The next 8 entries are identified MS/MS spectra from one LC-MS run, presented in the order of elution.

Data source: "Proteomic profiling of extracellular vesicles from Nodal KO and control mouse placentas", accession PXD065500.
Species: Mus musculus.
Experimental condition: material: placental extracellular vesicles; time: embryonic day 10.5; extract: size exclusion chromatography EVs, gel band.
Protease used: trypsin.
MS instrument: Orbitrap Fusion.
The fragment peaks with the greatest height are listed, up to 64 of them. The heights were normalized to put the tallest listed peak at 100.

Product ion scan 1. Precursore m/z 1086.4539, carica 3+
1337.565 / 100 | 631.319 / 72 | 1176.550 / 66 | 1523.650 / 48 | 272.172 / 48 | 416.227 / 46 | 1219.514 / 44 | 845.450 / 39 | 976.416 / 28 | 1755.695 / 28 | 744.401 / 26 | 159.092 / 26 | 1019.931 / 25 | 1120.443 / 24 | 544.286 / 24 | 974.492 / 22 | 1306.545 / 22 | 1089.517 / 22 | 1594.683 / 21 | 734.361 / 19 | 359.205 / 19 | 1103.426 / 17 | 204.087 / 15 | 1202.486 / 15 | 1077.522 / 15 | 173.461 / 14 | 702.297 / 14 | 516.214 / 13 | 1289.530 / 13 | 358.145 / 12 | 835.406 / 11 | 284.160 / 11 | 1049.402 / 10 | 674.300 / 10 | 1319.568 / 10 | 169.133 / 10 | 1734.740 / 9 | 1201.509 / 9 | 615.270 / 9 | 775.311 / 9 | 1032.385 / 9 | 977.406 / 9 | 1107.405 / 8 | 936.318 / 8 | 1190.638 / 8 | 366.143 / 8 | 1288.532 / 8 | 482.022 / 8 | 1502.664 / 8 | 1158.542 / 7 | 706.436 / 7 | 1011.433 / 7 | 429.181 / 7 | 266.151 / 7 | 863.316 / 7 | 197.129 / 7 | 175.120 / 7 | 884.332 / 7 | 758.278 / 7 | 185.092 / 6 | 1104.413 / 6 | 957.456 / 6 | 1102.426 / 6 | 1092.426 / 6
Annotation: 175.120 is y1 +R, 272.172 is y2 +P, 359.205 is y3 +S, 416.227 is y4 +G, 544.286 is y5 +Q, 631.319 is y6 +S, 744.401 is y7 +L, 845.450 is y8 +T, 974.492 is y9 +E, 1089.517 is y10 +D, 1176.550 is y11 +S, 1337.565 is y12 +C[+58.0055], 1523.650 is y13 +W, 1594.683 is y14 +A, 1755.695 is y15 +C[+58.0055], 976.416 is y17++ +PV, 1019.931 is y18++ +S, 775.311 is b7, 936.318 is b8 +C[+58.0055], 1049.402 is b9 +L, 1120.443 is b10 +A, 1219.514 is b11 +V, 1306.545 is b12 +S, 1502.664 is b14 +PV, 1158.542 is y11-H2O, 1319.568 is y12-H2O, 758.278 is b7-NH3, 1032.385 is b9-NH3, 1102.426 is b10-H2O, 1103.426 is b10-NH3, 1201.509 is b11-H2O, 1202.486 is b11-NH3, 1288.532 is b12-H2O, 1289.530 is b12-NH3, 169.133 is int(PV-CO), 185.092 is int(SP), 197.129 is int(PV), 266.151 is int(VSP-H2O), 284.160 is int(VSP), 358.145 is int(PVC[+58.0055]), 429.181 is int(PVC[+58.0055]A), 615.270 is int(PVC[+58.0055]AW), 159.092 is immonium W, 1104.413 is b10-NH3 M+1
Leading candidate: GVNSC[+58.0055]QQC[+58.0055]LAVSPVC[+58.0055]AWC[+58.0055]SDETLSQGSPR
Estimated confidence: very likely, 90%
Also possible: none
Protein match: Integrin beta-3 (Itgb3, O54890); Neutral mass: 3256.340 Da

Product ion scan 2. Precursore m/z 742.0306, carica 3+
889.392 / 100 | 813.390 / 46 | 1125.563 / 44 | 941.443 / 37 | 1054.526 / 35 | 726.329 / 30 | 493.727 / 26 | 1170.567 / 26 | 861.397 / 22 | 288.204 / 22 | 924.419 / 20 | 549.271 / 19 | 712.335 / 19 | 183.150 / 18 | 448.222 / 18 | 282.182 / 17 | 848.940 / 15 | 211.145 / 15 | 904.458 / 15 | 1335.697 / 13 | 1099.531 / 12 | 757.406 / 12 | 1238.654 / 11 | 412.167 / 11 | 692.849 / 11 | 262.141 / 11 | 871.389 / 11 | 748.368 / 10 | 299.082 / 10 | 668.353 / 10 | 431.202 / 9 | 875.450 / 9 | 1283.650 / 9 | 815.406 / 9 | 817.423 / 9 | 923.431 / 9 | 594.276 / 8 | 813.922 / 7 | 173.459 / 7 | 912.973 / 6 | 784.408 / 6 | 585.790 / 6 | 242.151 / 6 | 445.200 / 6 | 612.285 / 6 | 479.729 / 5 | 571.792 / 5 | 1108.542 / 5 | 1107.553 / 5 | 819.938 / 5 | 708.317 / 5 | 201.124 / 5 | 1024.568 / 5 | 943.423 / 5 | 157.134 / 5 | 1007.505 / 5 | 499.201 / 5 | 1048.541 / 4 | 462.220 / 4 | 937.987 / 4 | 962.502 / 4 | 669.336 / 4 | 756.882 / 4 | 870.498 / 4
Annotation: 262.141 is y2 +DK, 448.222 is y3 +W, 549.271 is y4 +T, 712.335 is y5 +Y, 813.390 is y6 +T, 941.443 is y7 +Q, 1054.526 is y8 +I, 1125.563 is y9 +A, 1238.654 is y10 +L, 1335.697 is y11 +P, 668.353 is y11++, 299.082 is b2 +C[+58.0055]H, 412.167 is b3 +L, 499.201 is b4 +S, 612.285 is b5 +L, 726.329 is b7 +GG, 889.392 is b8 +Y, 445.200 is b8++, 493.727 is b9++ +P, 1099.531 is b10 +L, 1170.567 is b11 +A, 585.790 is b11++, 1283.650 is b12 +I, 756.882 is b14++ +QT, 923.431 is y7-H2O, 924.419 is y7-NH3, 462.220 is y7-H2O++, 1107.553 is y9-H2O, 1108.542 is y9-NH3, 594.276 is b5-H2O, 708.317 is b7-H2O, 871.389 is b8-H2O, 748.368 is b14-NH3++, 861.397 is a8, 183.150 is int(PL-CO), 201.124 is int(LS), 211.145 is int(PL), 242.151 is int(IQ), 282.182 is int(PLA)
Leading candidate: C[+58.0055]HLSLGGYPLAIQTYTWDK
Estimated confidence: very likely, 90%
Also possible: none
Protein match: Uridylate-specific endoribonuclease (Endou, Q3V188); Neutral mass: 2223.070 Da

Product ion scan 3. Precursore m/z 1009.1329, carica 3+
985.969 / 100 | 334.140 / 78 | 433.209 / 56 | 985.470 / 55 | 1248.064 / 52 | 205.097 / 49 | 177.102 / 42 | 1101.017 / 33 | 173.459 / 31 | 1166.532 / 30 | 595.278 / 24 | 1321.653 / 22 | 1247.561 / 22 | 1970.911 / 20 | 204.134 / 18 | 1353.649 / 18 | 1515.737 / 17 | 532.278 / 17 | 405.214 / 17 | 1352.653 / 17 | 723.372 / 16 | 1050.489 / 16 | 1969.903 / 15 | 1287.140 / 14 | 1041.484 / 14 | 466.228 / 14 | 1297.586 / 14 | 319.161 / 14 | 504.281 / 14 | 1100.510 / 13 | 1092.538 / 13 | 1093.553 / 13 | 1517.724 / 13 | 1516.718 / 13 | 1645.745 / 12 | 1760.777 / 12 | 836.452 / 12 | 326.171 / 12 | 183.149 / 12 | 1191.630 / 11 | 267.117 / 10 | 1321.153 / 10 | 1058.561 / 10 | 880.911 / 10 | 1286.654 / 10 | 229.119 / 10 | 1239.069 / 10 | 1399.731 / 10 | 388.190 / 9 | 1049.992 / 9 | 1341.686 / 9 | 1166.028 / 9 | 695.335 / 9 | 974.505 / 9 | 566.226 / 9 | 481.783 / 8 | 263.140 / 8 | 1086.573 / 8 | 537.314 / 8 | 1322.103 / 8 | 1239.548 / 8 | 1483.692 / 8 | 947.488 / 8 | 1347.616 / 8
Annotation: 204.134 is y2 +GK, 319.161 is y3 +D, 466.228 is y4 +F, 595.278 is y5 +E, 723.372 is y6 +K, 836.452 is y7 +L, 1191.630 is y10 +VQQ, 1352.653 is y11 +C[+58.0055], 1515.737 is y12 +Y, 1969.903 is y16, 985.470 is y16++, 1049.992 is y17++ +E, 1100.510 is y18++ +T, 1166.028 is y19++ +M, 1247.561 is y20++ +Y, 205.097 is b2 +GF, 334.140 is b3 +E, 433.209 is b4 +V, 532.278 is b5 +V, 695.335 is b6 +Y, 947.488 is y8-NH3, 1041.484 is y17-NH3++, 177.102 is a2, 405.214 is a4, 504.281 is a5, 229.119 is int(EV), 263.140 is int(VY), 326.171 is int(PID), 985.969 is y16++ M+1, 1050.489 is y17++ M+1, 1101.017 is y18++ M+1, 1248.064 is y20++ M+1, 1353.649 is y11 M+1, 1516.718 is y12 M+1, 1517.724 is y12 M+2, 1970.911 is y16 M+1
Leading candidate: GFEVVYMTEPIDEYC[+58.0055]VQQLKEFDGK
Estimated confidence: very likely, 90%
Also possible: none
Protein match: Heat shock protein HSP 90-beta (Hsp90ab1, P11499); Neutral mass: 3024.377 Da

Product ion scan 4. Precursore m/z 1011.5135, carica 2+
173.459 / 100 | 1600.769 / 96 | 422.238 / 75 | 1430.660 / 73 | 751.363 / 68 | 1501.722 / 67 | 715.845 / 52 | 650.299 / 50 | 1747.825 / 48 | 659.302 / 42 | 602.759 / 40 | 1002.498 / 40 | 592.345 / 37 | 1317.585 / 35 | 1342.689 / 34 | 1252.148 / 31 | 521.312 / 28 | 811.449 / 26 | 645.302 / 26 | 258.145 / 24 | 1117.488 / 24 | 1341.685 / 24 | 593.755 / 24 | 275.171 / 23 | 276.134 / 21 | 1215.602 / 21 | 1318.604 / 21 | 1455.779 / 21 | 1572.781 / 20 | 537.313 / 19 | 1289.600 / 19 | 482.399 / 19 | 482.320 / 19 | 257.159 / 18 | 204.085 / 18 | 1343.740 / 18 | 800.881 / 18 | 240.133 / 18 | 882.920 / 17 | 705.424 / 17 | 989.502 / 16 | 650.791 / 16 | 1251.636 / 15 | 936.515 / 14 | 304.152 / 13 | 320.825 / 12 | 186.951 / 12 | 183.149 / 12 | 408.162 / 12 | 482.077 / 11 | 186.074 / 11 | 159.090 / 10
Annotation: 275.171 is y2 +QK, 422.238 is y3 +F, 521.312 is y4 +V, 592.345 is y5 +A, 705.424 is y6 +I, 1117.488 is b9, 602.759 is b10++ +S, 1317.585 is b11 +L, 659.302 is b11++, 1430.660 is b12 +I, 715.845 is b12++, 1501.722 is b13 +A, 751.363 is b13++, 1600.769 is b14 +V, 800.881 is b14++, 1747.825 is b15 +F, 257.159 is y2-H2O, 258.145 is y2-NH3, 593.755 is b10-H2O++, 650.299 is b11-H2O++, 650.791 is b11-NH3++, 1289.600 is a11, 1572.781 is a14, 1002.498 is parent-H2O++, 276.134 is int(FQ), 1318.604 is b11 M+1
Leading candidate: PTETERC[+58.0055]IESLIAVFQK
Estimated confidence: very likely, 90%
Also possible: none
Protein match: Protein S100-A11 (S100a11, P50543); Neutral mass: 2021.012 Da

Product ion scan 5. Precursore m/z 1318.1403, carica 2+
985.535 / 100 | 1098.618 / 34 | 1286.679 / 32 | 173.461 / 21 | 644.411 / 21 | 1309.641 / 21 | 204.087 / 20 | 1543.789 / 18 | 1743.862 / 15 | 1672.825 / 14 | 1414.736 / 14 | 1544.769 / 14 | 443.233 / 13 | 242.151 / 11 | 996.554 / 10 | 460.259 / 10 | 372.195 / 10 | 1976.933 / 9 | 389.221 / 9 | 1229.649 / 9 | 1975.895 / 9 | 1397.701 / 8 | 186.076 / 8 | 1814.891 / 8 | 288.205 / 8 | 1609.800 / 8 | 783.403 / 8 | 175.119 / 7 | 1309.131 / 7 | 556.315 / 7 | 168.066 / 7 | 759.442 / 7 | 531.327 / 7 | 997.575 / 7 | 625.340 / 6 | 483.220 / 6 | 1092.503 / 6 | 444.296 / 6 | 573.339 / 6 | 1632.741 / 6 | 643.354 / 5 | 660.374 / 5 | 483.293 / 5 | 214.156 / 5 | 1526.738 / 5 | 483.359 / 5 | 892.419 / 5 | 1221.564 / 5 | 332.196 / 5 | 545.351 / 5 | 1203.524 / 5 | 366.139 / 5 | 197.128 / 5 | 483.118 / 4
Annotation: 175.119 is y1 +R, 288.205 is y2 +I, 444.296 is y4 +GV, 531.327 is y5 +S, 644.411 is y6 +L, 759.442 is y7 +D, 985.535 is y9 +PE, 1098.618 is y10 +L, 1229.649 is y11 +M, 1286.679 is y12 +G, 1414.736 is y13 +Q, 1543.789 is y14 +E, 1672.825 is y15 +E, 1743.862 is y16 +A, 1814.891 is y17 +A, 1975.895 is y18 +C[+58.0055], 242.151 is b2 +QL, 389.221 is b3 +F, 460.259 is b4 +A, 573.339 is b5 +L, 660.374 is b6 +S, 892.419 is b8 +C[+58.0055]A, 1092.503 is b10 +AE, 1221.564 is b11 +E, 1397.701 is y13-NH3, 1526.738 is y14-NH3, 372.195 is b3-NH3, 443.233 is b4-NH3, 556.315 is b5-NH3, 643.354 is b6-NH3, 1203.524 is b11-H2O, 1632.741 is b15-H2O, 214.156 is a2, 545.351 is a5, 1309.131 is parent-H2O++, 1309.641 is parent-NH3++, 332.196 is int(LFA), 1544.769 is y14 M+1
Leading candidate: QLFALSC[+58.0055]AAEEQGMLPEDLSGVIR
Estimated confidence: very likely, 90%
Also possible: none
Protein match: Guanine nucleotide-binding protein G(i) subunit alpha-2 (Gnai2, P08752); Neutral mass: 2634.266 Da

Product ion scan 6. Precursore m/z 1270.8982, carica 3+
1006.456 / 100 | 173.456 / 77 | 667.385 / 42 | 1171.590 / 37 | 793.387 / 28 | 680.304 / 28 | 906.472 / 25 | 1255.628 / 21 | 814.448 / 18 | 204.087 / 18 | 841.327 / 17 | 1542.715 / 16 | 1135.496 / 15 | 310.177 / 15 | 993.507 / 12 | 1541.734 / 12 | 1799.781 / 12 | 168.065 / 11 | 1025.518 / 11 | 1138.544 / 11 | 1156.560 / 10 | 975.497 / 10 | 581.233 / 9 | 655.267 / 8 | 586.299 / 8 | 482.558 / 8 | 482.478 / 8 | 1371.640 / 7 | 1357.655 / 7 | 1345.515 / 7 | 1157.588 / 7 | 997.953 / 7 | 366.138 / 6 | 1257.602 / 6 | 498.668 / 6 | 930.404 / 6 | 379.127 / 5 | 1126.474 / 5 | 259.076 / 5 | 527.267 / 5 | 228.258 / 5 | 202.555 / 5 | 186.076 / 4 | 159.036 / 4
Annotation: 310.177 is y2 +YK, 667.385 is y5 +PFI, 814.448 is y6 +F, 1171.590 is y9 +PC[+58.0055]V, 586.299 is y9++, 1357.655 is y11 +GE, 1006.456 is y17++, 1135.496 is y19++ +PC[+58.0055], 581.233 is b5, 680.304 is b6 +V, 793.387 is b7 +I, 906.472 is b8 +L, 993.507 is b9 +S, 1156.560 is b10 +Y, 1255.628 is b11 +V, 1541.734 is b14 +NGD, 1799.781 is b16 +PC[+58.0055], 997.953 is y17-NH3++, 1126.474 is y19-H2O++, 975.497 is b9-H2O, 259.076 is int(PC[+58.0055]), 655.267 is int(PPETDD), 1542.715 is b14 M+1
Leading candidate: HQDEAVILSYVNGDPC[+58.0055]PPETDDGEPC[+58.0055]VFPFIYK
Estimated confidence: very likely, 90%
Also possible: none
Protein match: Cation-independent mannose-6-phosphate receptor (Igf2r, Q07113); Neutral mass: 3809.673 Da

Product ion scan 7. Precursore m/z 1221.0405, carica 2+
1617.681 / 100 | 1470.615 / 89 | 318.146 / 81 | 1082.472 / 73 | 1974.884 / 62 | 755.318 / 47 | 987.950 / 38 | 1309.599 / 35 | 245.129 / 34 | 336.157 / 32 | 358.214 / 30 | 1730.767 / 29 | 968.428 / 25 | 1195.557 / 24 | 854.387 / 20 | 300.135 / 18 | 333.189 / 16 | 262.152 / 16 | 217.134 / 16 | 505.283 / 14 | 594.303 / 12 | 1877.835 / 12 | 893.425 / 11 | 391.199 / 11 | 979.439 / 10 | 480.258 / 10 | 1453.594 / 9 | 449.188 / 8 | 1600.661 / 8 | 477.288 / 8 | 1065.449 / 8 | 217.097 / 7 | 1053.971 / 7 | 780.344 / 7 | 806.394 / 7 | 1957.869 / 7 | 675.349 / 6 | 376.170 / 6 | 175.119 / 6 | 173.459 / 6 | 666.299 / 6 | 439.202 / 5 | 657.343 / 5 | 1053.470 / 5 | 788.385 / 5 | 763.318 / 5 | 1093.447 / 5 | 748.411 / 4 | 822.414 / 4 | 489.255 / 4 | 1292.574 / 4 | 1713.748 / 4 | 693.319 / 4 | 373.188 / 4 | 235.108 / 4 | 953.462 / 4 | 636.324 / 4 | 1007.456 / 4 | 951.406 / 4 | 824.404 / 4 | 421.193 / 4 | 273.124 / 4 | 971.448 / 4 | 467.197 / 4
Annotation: 175.119 is y1 +R, 262.152 is y2 +S, 333.189 is y3 +A, 480.258 is y4 +F, 594.303 is y5 +N, 755.318 is y6 +C[+58.0055], 854.387 is y7 +V, 968.428 is y8 +N, 1082.472 is y9 +N, 1195.557 is y10 +I, 1309.599 is y11 +N, 1470.615 is y12 +C[+58.0055], 1617.681 is y13 +F, 1730.767 is y14 +L, 1877.835 is y15 +F, 1974.884 is y16 +P, 987.950 is y16++, 1053.470 is y17++ +M, 235.108 is b2 +FS, 336.157 is b3 +T, 467.197 is b4 +M, 824.404 is b7 +PFL, 951.406 is y8-NH3, 1065.449 is y9-NH3, 1292.574 is y11-NH3, 1453.594 is y12-NH3, 1600.661 is y13-NH3, 1713.748 is y14-NH3, 1957.869 is y16-NH3, 979.439 is y16-NH3++, 217.097 is b2-H2O, 318.146 is b3-H2O, 449.188 is b4-H2O, 806.394 is b7-H2O, 953.462 is b8-H2O, 439.202 is a4, 217.134 is int(PF-CO), 245.129 is int(PF), 358.214 is int(PFL), 376.170 is int(MPF), 489.255 is int(MPFL), 505.283 is int(PFLF), 666.299 is int(PFLFC[+58.0055]), 780.344 is int(PFLFC[+58.0055]N), 1053.971 is y17++ M+1
Leading candidate: FSTMPFLFC[+58.0055]NINNVC[+58.0055]NFASR
Estimated confidence: very likely, 90%
Also possible: none
Protein match: Collagen alpha-1(IV) chain (Col4a1, P02463); Neutral mass: 2440.066 Da

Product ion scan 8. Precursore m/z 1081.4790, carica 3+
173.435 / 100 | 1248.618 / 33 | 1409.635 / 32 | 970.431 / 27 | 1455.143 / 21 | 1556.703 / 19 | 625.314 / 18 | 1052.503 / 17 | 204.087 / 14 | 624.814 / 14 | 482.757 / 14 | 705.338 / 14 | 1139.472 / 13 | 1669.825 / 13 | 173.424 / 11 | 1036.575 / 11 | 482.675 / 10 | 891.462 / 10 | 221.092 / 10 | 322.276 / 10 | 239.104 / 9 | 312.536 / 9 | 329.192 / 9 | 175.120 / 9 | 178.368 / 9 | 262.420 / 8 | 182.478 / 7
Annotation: 175.120 is y1 +R, 891.462 is y7, 1052.503 is y8 +C[+58.0055], 1248.618 is y10 +PV, 624.814 is y10++, 1409.635 is y11 +C[+58.0055], 705.338 is y11++, 1556.703 is y12 +F, 1669.825 is y13 +L, 1455.143 is y24++, 970.431 is y24+++, 221.092 is b2 +YG, 625.314 is y10++ M+1
Leading candidate: YGIPGSIC[+58.0055]DDYMVTLFC[+58.0055]PVC[+58.0055]SVC[+58.0055]QLKR
Estimated confidence: very likely, 90%
Also possible: none
Protein match: Placenta-specific gene 8 protein (Plac8, Q9JI48); Neutral mass: 3241.415 Da